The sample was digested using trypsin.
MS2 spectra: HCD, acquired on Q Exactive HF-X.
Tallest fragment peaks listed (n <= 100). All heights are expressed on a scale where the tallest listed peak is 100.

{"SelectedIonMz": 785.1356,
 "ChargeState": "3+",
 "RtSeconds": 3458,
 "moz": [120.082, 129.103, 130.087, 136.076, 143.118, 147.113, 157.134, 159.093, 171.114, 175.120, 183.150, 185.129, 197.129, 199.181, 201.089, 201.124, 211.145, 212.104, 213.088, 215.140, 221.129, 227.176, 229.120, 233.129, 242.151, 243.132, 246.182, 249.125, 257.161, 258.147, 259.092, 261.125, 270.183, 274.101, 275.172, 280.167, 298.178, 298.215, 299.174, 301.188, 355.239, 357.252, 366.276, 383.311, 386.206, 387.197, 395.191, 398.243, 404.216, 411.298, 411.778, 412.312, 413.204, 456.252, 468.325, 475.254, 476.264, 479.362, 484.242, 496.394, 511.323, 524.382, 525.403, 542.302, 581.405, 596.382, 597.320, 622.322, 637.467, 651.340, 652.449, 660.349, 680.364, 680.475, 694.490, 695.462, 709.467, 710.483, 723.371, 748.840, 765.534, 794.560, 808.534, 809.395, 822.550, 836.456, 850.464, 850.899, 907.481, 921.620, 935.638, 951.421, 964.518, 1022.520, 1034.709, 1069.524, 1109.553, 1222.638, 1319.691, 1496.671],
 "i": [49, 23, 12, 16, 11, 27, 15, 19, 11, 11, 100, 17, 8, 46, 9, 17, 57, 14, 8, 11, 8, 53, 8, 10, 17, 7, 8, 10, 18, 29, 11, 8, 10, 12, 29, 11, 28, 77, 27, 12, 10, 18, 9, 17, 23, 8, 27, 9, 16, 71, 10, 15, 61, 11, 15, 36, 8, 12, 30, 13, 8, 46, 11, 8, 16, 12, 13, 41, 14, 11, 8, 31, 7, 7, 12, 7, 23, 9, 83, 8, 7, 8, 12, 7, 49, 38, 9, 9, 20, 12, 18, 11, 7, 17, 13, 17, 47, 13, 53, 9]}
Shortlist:
#1 LLALILQGLVPLSDAITFAEQK - 99%
Modifications: none | Chemical formula: C110H185N25O31 | Theoretical neutral mass: 2352.3668 Da | Precursor error: +7.7 ppm | Share of listed intensity explained: 72% | Cleavages seen: 19 of 21 | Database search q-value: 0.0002 | Neutral mass: 2352.385 Da
Fragment ions: 120.08 is imm(F); 129.10 is y1-18; 130.09 is y1-17; 143.12 is GL-28 internal; 147.11 is y1; 157.13 is LA-28 internal; 171.11 is GL internal; 183.15 is PL-28 internal; 185.13 is LA internal; 197.13 is VP internal; 199.18 is a2; 201.09 is AE internal; 201.12 is LS internal; 211.15 is PL internal; 215.14 is IT internal; 221.13 is TF-28 internal; 227.18 is b2; 242.15 is LQ internal; 249.13 is TF internal; 257.16 is y2-18; 258.15 is y2-17; 270.18 is GLV internal; 275.17 is y2; 280.17 is PLS-18 internal; 298.18 is PLS internal; 298.22 is b3; 299.17 is LQG internal; 355.24 is ILQ internal; 386.21 is y3-18; 398.24 is QGLV internal; 404.22 is y3; 411.30 is b4; 413.20 is PLSD internal; 475.25 is y4; 484.24 is PLSDA internal; 524.38 is b5; 622.32 is y5; 637.47 is b6; 651.34 is y12-18(2+); 660.35 is y12(2+); 723.37 is y6; 765.53 is b7; 822.55 is b8; 836.46 is y7; 935.64 is b9; 1022.52 is y9; 1034.71 is b10; 1109.55 is y10; 1222.64 is y11; 1319.69 is y12